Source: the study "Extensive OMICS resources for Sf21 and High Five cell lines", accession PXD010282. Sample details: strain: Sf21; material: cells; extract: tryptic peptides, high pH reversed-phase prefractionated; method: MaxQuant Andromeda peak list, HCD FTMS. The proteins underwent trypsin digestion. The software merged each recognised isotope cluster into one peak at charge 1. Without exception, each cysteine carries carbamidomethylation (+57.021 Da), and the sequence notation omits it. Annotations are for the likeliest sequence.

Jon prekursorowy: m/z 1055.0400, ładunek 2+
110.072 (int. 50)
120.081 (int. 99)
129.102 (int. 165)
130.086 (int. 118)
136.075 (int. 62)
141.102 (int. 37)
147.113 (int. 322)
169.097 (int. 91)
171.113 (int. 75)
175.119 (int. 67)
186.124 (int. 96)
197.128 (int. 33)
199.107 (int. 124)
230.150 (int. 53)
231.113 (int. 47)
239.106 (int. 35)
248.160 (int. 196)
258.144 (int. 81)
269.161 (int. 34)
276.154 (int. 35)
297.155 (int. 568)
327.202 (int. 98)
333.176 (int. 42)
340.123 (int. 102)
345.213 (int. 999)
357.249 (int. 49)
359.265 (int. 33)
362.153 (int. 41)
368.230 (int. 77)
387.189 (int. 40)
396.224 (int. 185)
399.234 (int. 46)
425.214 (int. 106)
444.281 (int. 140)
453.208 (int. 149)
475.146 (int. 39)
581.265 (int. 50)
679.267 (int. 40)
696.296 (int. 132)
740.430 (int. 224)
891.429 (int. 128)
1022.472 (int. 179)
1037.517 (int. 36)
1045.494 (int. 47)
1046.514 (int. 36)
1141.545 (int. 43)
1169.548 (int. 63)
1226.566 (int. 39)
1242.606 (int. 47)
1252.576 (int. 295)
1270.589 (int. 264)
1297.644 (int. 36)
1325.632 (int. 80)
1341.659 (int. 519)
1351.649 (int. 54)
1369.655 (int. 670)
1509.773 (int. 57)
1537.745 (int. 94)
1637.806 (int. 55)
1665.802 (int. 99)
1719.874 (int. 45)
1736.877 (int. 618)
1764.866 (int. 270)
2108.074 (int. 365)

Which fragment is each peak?
147.113: y1 +K, 248.160: y2 +T, 345.213: y3 +P, 444.281: y4 +V, 740.430: y7 +PAQ, 399.234: b3 +RIE, 891.429: b8, 1022.472: b9 +M, 1169.548: b10 +F, 1270.589: b11 +T, 1369.655: b12 +V, 1537.745: b14 +PA, 1665.802: b15 +Q, 1764.866: b16 +V, 129.102: y1-H2O, 130.086: y1-NH3, 230.150: y2-H2O, 327.202: y3-H2O, 1252.576: b11-H2O, 1351.649: b12-H2O, 1141.545: a10, 1242.606: a11, 1341.659: a12, 1637.806: a15, 1736.877: a16, 141.102: PA-CO internal, 169.097: PA internal, 171.113: PT-CO internal, 197.128: VP internal, 199.107: PT internal, 297.155: PAQ internal, 396.224: VPAQ internal, 120.081: imm. F, 136.075: imm. Y

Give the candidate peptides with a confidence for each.
RIEQSGGYMFTVPAQVPTK
Match probability: 99%

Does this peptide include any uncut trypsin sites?
The number of missed sites is 1: after R1.

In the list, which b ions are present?
b3, b8, b9, b10, b11, b12, b14, b15 and b16.